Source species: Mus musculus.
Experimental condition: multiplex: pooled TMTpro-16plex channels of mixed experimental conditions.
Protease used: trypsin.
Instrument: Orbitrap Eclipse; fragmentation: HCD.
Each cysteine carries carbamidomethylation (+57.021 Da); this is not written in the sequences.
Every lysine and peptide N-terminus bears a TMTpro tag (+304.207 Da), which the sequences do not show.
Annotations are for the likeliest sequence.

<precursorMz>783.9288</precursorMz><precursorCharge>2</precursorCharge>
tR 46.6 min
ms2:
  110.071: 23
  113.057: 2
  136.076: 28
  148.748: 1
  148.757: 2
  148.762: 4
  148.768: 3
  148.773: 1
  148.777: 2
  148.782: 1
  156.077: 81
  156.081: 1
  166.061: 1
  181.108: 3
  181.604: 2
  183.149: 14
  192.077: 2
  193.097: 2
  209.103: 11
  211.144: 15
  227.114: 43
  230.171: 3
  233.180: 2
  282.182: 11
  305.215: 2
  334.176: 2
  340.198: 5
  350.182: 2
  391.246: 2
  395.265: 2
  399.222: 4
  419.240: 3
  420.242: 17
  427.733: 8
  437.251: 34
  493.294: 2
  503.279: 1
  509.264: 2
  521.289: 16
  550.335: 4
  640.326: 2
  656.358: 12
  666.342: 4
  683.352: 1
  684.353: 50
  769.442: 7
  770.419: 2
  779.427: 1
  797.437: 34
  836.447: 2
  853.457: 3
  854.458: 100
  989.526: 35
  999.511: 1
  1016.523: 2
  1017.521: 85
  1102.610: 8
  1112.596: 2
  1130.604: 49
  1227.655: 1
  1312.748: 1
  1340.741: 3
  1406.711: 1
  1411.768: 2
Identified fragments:
156.077 → y_1 +H
227.114 → y_2 +A
340.198 → y_3 +L
437.251 → y_4 +P
550.335 → y_5 +L
770.419 → y_7 +GY
420.242 → b_1 +D
521.289 → b_2 +T
684.353 → b_3 +Y
797.437 → b_4 +I
854.458 → b_5 +G
1017.521 → b_6 +Y
1130.604 → b_7 +L
1227.655 → b_8 +P
1340.741 → b_9 +L
1411.768 → b_10 +A
209.103 → y_2-H2O
419.240 → y_4-H2O
503.279 → b_2-H2O
666.342 → b_3-H2O
779.427 → b_4-H2O
836.447 → b_5-H2O
999.511 → b_6-H2O
1112.596 → b_7-H2O
493.294 → a_2
656.358 → a_3
769.442 → a_4
989.526 → a_6
1102.610 → a_7
1312.748 → a_9
183.149 → int. LP-CO
211.144 → int. LP
282.182 → int. PLA
334.176 → int. YIG
395.265 → int. LPLA
110.071 → imm H
136.076 → imm Y
305.215 → whole tag
Proposed peptide: DTYIGYLPLAH
Est. probability: 0.99
Other candidates: nothing close
Elemental formula: C68[13C]7H112N14[15N]2O20; Monoisotopic mass: 1565.8414 Da; Precursor error: +1.0 ppm; Intensity explained: 92%; Backbone bonds with an ion: 10 of 10; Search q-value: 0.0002; Species: Mus musculus